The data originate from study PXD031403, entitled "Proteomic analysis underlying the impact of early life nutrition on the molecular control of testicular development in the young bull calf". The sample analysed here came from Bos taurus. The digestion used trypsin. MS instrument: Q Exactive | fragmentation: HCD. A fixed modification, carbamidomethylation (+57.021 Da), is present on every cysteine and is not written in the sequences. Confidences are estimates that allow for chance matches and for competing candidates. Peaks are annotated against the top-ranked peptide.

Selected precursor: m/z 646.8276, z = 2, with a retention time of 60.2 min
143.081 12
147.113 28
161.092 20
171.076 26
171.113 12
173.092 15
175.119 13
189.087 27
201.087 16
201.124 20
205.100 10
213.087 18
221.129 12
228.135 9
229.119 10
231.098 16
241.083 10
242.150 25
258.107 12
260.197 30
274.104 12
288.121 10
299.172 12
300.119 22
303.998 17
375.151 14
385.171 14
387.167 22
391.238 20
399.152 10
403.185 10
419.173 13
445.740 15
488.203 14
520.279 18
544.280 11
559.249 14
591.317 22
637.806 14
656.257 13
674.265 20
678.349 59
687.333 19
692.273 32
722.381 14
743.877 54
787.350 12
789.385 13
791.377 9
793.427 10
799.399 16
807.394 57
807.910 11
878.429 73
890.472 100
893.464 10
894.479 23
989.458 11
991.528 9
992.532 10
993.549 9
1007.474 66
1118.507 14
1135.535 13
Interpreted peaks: 890.472 [y8], 213.087 [b2-H2O], 231.098 [b2], 445.740 [y8++], 385.171 [b4-H2O], 722.381 [y6], 175.119 [y1], 787.350 [b8], 403.185 [b4], 992.532 [y9 isotope], 793.427 [y7], 991.528 [y9]
Match: ETATPATDFLAR (prob. 99%)
PTMs: none; Formula: C56H89N15O20; Calculated monoisotopic mass: 1291.6408 Da; Mass error: -0.1 ppm; Explained intensity: 19%; Backbone bonds with an ion: 7 of 11; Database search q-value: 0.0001; Protein match: Versican core protein (VCAN, P81282); Species: Bos taurus
Probably mixed in: STETSADLQEAESAEMLK (3+), giving 147.113 [y1], 189.087 [b2], 260.197 [y2], 391.238 [y3], 520.279 [y4], 591.317 [y5], 678.349 [y6], 692.273 [b7], 807.394 [y7], 878.429 [y8], 1007.474 [y9], 1135.535 [y10]